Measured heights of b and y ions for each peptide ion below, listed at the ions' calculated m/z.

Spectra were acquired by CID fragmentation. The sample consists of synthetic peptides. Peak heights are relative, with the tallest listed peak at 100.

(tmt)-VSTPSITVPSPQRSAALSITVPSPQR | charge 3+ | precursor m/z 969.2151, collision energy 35
329.239 7 b1
400.230 2 y3
416.271 6 b2
449.261 1 y8 2+
517.318 12 b3
549.319 2 y10 2+
584.315 11 y5
584.838 1 y11 2+
683.383 4 y6
701.403 4 b5
741.923 2 y14 2+
784.431 7 y7
790.454 6 b13 2+
814.487 7 b6
833.970 2 b14 2+
854.479 6 y16 2+
869.488 3 b15 2+
897.515 9 y8
905.007 7 b16 2+
915.535 17 b7
946.521 29 y18 2+
961.549 2 b17 2+
984.547 8 y9
996.055 7 y19 2+
1005.065 5 b18 2+
1014.603 16 b8
1046.579 12 y20 2+
1061.607 6 b19 2+
1097.631 5 y10
1103.121 13 y21 2+
1112.131 17 b20 2+
1146.637 4 y22 2+
1161.665 16 b21 2+
1168.668 4 y11
1195.164 89 y23 2+
1198.688 4 b10
1239.706 8 y12
1245.687 19 y24 2+
1253.708 6 b23 2+
1289.203 100 y25 2+
1326.738 8 y13
1366.263 13 b25 2+

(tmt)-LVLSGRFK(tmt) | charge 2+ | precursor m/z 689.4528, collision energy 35
343.254 64 b1
376.276 47 y1
412.253 2 y5 2+
428.284 12 b6 2+
442.323 61 b2
468.795 5 y6 2+
501.819 3 b7 2+
518.329 28 y7 2+
523.344 28 y2
555.407 47 b3
642.439 20 b4
679.445 12 y3
699.460 9 b5
736.467 23 y4
823.499 48 y5
855.561 19 b6
936.583 67 y6
1002.630 25 b7
1035.651 100 y7

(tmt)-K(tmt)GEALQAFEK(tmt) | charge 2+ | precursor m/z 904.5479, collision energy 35
376.276 94 y1
479.310 6 b5 2+
505.318 43 y2
543.340 21 b6 2+
578.858 25 b7 2+
587.428 72 b1
644.450 20 b2
652.387 69 y3
716.914 22 b9 2+
723.424 62 y4
773.492 90 b3
844.529 53 b4
851.482 37 y5
957.613 51 b5
964.567 35 y6
1035.604 75 y7
1085.672 74 b6
1156.709 54 b7
1164.646 11 y8
1221.668 100 y9
1303.777 36 b8
1432.820 82 b9

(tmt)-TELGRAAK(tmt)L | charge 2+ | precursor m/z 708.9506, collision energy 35
331.218 6 b1
422.782 3 y6 2+
429.256 1 b6 2+
460.260 24 b2
464.774 1 b7 2+
479.324 39 y7 2+
489.360 10 y2
543.845 3 y8 2+
560.397 10 y3
573.345 10 b3
630.366 42 b4
631.434 53 y4
643.403 100 b8 2+
786.467 12 b5
787.535 6 y5
844.557 12 y6
857.504 3 b6
928.541 6 b7
957.641 23 y7
1086.683 8 y8

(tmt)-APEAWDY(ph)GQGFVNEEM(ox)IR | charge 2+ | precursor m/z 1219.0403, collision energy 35
398.260 2 b2
435.238 6 y3
527.303 34 b3
564.281 7 y4
598.340 26 b4
619.795 2 y10 2+
648.306 1 y11 2+
693.324 6 y5
769.821 2 y12 2+
784.419 20 b5
807.367 20 y6
827.334 5 y13 2+
899.446 100 b6
906.435 5 y7
920.374 6 y14 2+
955.893 6 y15 2+
1020.414 8 y16 2+
1053.503 21 y8
1068.940 24 y17 2+
1110.525 30 y9
1142.476 24 b7
1199.497 25 b8
1238.583 7 y10
1295.605 19 y11
1327.556 21 b9
1384.577 13 b10
1531.646 20 b11
1538.635 60 y12
1630.714 16 b12
1653.661 13 y13
1744.757 9 b13
1839.741 9 y14
1873.800 12 b14
1910.778 16 y15

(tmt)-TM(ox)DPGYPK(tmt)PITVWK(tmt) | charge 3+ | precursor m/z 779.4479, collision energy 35
376.276 2 y1
562.355 6 y2
593.280 20 b3
661.423 2 y3
682.868 11 b8 2+
713.963 24 y8 2+
747.354 4 b5
762.471 7 y4
795.495 4 y9 2+
838.460 2 b11 2+
872.532 100 y11 2+
887.994 4 b12 2+
910.418 4 b6
972.608 13 y6